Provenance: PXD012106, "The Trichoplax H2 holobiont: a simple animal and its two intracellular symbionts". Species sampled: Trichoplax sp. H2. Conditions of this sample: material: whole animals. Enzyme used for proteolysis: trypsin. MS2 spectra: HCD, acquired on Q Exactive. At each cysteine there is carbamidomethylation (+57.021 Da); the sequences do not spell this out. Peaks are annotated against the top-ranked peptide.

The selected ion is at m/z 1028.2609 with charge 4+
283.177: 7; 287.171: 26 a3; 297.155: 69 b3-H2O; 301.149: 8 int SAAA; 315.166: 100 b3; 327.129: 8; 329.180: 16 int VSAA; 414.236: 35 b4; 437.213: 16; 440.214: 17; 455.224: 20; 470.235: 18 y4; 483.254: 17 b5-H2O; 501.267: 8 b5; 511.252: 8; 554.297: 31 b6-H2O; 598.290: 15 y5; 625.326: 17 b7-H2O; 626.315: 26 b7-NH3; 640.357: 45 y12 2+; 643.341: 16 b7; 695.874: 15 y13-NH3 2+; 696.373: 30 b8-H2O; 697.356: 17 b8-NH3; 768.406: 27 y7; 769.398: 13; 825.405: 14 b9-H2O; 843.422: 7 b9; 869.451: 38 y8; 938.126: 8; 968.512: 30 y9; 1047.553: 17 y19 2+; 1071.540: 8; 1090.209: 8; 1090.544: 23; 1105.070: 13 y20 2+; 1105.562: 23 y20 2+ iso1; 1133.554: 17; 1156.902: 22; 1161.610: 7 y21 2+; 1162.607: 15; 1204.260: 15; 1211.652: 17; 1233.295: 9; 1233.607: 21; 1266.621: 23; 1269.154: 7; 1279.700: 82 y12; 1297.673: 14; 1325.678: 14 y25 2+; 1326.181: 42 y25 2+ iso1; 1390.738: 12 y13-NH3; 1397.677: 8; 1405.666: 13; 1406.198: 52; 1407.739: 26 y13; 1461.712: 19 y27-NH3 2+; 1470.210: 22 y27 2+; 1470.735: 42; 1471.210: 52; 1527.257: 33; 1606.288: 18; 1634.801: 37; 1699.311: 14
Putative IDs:
  NTVVSAAAEGGTIECGGDVIDRPGNYVQPTIVTGLQHDAK, probability 90%
Modified residues: only the fixed ones; Elemental formula: C174H281N51O62S; Calculated monoisotopic mass: 4109.0124 Da; Error: +0.5 ppm; Explained intensity: 62%; Bond coverage: 17 of 39; Observed mass: 4109.014 Da; Stretches of unproven order: N1-V3, A8-E9, G10-I13, E14-C15, G16-V19, R22-V27, P29-I31, G34-L35, H37-K40